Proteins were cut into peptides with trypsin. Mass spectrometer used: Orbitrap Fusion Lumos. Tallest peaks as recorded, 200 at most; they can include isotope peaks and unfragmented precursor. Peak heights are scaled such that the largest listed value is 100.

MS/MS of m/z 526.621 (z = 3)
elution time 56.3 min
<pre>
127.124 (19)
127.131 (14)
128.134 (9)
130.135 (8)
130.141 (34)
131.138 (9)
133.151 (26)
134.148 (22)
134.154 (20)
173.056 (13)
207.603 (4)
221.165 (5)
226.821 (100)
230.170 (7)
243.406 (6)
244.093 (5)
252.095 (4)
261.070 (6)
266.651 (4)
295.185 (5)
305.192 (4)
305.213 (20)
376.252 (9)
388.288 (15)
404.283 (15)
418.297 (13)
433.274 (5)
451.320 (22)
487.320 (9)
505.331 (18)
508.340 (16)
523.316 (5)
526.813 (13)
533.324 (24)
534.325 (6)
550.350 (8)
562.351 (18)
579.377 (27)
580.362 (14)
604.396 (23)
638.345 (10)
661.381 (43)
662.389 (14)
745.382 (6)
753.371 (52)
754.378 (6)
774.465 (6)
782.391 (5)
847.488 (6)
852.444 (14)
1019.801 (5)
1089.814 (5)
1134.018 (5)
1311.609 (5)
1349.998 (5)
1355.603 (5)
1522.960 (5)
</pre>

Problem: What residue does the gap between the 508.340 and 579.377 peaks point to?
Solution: The two peaks differ by 71.037; this matches alanine (A), residue mass 71.037.

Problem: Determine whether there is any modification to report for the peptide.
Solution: Yes. Modification entry: a TMTpro tag on the N-terminus, oxidation on M6 and a TMTpro tag on K9.

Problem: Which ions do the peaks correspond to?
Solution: 127.124 is tag reporter; 127.131 is tag reporter; 128.134 is tag reporter; 130.135 is tag reporter; 130.141 is tag reporter; 131.138 is tag reporter; 133.151 is tag reporter; 134.148 is tag reporter; 134.154 is tag reporter; 305.213 is cleaved tag; 376.252 is b1; 451.320 is y1; 508.340 is y2; 523.316 is b2; 562.351 is y3-NH3; 579.377 is y3; 638.345 is b3; 753.371 is b4; 754.378 is b4 13C; 852.444 is b5

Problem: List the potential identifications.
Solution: [TMTpro]-AFDDVM[Oxidation]AGK[TMTpro]
Estimated confidence: high

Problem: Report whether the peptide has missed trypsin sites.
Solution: None were missed.

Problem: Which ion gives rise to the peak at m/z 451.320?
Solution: m/z 451.320 = y1; the last residue (K), charge 1+.

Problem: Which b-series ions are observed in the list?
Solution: b1, b2, b3, b4 and b5.

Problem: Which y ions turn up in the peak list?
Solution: y1, y2 and y3.